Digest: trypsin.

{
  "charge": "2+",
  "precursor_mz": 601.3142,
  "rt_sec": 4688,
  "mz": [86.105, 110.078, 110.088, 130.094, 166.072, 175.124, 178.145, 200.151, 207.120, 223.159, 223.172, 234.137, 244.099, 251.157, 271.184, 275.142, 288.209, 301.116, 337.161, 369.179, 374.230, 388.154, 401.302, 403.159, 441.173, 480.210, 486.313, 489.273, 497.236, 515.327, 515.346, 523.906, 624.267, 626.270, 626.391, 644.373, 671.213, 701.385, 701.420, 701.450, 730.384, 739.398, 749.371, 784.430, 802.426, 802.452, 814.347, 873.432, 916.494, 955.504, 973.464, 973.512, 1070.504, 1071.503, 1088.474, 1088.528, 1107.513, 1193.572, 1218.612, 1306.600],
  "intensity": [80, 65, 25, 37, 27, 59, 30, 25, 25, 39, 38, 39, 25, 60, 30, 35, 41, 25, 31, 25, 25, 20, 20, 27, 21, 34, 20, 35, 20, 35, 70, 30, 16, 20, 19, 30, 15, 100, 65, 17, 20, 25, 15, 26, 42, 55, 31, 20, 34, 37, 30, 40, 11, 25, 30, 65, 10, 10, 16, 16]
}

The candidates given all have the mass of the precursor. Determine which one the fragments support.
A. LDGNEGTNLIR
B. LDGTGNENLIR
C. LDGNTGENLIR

Candidate C. b and y ion matches: 5 for A, 5 for B and 7 for C.

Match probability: 99%
Fragment assignments:
y6	701.385
y10	1088.528
y7	802.452
y9	973.512
y9-H2O	955.504
y4	515.327
y8	916.494
y5	644.373
y7-H2O	784.430
y10-NH3	1071.503
internal-GEN	301.116
y10-H2O	1070.504